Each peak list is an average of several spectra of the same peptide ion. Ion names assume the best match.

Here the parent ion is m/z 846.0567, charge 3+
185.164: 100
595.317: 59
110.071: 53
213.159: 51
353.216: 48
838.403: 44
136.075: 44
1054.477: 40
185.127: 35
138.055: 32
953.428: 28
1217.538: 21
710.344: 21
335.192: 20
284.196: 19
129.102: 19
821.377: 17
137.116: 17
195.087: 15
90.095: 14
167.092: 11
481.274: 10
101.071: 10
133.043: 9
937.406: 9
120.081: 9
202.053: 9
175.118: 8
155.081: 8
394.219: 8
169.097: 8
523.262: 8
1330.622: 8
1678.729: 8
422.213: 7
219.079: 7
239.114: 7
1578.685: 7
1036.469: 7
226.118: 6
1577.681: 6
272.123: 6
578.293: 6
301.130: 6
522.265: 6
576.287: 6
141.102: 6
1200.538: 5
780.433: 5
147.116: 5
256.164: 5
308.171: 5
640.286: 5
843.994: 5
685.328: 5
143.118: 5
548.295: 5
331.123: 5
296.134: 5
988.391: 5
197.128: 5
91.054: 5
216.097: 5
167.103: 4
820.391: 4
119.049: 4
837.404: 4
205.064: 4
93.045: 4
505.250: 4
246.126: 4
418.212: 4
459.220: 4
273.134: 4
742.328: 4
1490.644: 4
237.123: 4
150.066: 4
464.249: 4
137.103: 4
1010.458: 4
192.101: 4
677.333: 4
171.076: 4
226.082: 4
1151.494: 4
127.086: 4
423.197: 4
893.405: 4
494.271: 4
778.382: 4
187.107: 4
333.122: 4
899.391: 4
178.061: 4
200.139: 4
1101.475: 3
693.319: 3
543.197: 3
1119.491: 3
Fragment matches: 213.159 [b2 +LV] | 284.196 [b3 +A] | 1200.538 [b12] | 481.274 [b6-CH4SO] | 185.164 [a2] | 296.134 [int. GHT] | 308.171 [int. IGH] | 333.122 [int. AM[Oxidation]GG] | 101.071 [imm(Q)] | 110.071 [imm(H)] | 133.043 [imm(C(cam))] | 136.075 [imm(Y)]
Rank 1: LVAM[Oxidation]GGIGHTSC[Carbamidomethyl]LYTDQDNQPAR[Oxidation]
Confidence in the match: 0.60
Close rivals: -

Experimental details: Sample origin: Escherichia coli. These are HCD spectra.